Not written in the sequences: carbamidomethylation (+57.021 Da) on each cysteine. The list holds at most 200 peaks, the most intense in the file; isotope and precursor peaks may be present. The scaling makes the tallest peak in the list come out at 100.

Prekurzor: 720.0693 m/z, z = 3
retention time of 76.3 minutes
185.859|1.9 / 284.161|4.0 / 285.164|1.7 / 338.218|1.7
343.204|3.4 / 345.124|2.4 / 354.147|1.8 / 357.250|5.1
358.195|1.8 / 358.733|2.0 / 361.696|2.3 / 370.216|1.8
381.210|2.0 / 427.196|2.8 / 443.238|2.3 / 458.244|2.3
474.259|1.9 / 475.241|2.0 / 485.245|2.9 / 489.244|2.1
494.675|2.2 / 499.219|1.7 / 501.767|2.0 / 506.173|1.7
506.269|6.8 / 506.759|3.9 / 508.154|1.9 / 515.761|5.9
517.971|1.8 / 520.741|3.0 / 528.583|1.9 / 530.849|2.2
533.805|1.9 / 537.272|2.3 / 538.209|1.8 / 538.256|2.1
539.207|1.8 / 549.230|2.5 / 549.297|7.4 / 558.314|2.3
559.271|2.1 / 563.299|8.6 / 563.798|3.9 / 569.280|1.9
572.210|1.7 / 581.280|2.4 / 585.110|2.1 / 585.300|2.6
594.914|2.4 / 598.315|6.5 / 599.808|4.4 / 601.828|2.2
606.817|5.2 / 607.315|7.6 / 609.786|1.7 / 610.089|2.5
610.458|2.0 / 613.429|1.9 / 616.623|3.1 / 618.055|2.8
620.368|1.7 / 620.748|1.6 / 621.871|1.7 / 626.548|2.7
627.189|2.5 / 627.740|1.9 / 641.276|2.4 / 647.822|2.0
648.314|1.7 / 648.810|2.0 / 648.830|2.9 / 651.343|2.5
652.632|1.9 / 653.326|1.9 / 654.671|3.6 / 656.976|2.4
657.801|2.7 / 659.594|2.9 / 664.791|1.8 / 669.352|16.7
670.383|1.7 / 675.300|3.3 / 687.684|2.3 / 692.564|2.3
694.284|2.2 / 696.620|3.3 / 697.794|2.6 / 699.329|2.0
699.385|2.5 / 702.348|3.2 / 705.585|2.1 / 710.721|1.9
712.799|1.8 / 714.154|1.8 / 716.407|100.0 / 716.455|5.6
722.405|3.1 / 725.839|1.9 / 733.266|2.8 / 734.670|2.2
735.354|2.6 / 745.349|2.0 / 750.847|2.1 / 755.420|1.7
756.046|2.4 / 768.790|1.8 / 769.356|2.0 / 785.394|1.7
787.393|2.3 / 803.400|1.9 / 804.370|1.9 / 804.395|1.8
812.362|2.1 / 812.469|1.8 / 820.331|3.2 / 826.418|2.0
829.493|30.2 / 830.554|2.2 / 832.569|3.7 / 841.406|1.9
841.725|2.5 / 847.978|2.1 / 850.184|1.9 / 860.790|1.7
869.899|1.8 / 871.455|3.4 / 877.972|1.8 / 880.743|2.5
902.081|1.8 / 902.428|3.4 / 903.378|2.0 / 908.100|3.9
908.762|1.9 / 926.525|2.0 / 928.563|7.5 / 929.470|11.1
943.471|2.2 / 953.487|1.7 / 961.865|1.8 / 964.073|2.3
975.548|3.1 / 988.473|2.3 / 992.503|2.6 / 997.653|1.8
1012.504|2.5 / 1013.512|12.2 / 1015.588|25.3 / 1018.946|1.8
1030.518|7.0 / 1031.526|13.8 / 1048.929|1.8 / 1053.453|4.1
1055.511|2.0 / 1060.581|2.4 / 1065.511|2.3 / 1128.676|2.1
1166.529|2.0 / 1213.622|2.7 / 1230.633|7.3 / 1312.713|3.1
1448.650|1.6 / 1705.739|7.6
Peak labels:
343.20,y3 +PAR
506.27,y4 +Y
716.41,y6 +PI
829.49,y7 +L
928.56,y8 +V
1015.59,y9 +S
1128.68,y10 +I
669.35,b6
929.47,b8 +PY
1030.52,b9 +T
515.76,b9^2+
1230.63,b11 +IS
489.24,y4-17
699.39,y6-17
812.47,y7-17
338.22,b3-18
651.34,b6-18
1012.50,b9-18
506.76,b9-18^2+
563.30,b10-18^2+
1213.62,b11-17
606.82,b11-18^2+
607.32,b11-17^2+
675.30,internal PDTPYT
563.80,b10-18^2+ isotope
Sequences that fit:
1. NLKPDTPYTISVLPIYPAR	99%
Mods: none | Theoretical neutral mass: 2157.1834 Da | Mass error: +1.2 ppm | Matched intensity: 44% | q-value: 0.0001

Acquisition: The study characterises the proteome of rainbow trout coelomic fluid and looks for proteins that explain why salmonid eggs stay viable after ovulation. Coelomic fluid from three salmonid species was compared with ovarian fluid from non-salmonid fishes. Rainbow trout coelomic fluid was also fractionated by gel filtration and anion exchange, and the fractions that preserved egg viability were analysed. Digestion of the proteins employed trypsin. The spectra were recorded on timsTOF Pro.